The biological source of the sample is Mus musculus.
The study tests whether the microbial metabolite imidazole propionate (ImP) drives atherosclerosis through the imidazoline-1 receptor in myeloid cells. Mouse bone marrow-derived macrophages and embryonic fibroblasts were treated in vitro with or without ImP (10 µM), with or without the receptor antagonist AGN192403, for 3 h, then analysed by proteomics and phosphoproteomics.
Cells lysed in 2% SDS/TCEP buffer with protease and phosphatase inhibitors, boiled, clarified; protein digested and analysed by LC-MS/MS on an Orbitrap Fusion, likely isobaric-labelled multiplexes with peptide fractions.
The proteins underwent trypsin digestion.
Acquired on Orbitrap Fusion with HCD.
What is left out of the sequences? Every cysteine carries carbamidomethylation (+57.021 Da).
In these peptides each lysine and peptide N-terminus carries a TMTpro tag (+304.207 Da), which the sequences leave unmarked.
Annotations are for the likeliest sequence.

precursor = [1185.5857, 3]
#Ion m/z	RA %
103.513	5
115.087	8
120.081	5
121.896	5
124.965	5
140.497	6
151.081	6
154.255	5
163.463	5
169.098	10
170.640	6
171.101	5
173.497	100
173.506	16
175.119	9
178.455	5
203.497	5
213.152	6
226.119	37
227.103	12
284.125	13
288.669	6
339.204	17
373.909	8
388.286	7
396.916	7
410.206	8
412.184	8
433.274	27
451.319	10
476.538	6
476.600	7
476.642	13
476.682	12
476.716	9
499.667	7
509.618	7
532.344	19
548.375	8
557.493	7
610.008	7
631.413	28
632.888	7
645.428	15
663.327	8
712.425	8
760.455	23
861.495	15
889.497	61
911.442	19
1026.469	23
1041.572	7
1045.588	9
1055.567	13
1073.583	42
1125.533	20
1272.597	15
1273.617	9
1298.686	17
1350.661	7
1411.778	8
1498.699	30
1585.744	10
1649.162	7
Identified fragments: 889.497 (b5), 1073.583 (b7), 226.119 (int PQ), 1498.699 (y12), 631.413 (b3), 433.274 (b1), 1026.469 (y8), 760.455 (b4), 1125.533 (y9), 911.442 (y7), 532.344 (b2), 1298.686 (b9), 339.204 (int PQL), 1272.597 (y10), 1055.567 (b7-H2O), 284.125 (int PAD), 227.103 (int EP), 169.098 (int PA), 1585.744 (y13), 175.119 (y1), 1045.588 (a7), 1411.778 (b10), 663.327 (y5), 412.184 (int PADQ), 410.206 (int PSPQ), 120.081 (F immonium)
Best match: QVVEEPSPQLPADQFSPEFVDFTSQCLR, 0.99
Formula: C152[13C]7H241N37[15N]2O51S
Share of listed intensity explained: 56%
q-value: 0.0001
Protein: Dual specificity mitogen-activated protein kinase kinase 3 (Map2k3, O09110)
Residues: 280-307
Neutral mass: 3553.735 Da
Stretches of unproven order: P6-S7, P8-Q9, P11-F15, P17-E18, F22-T23, S24-L27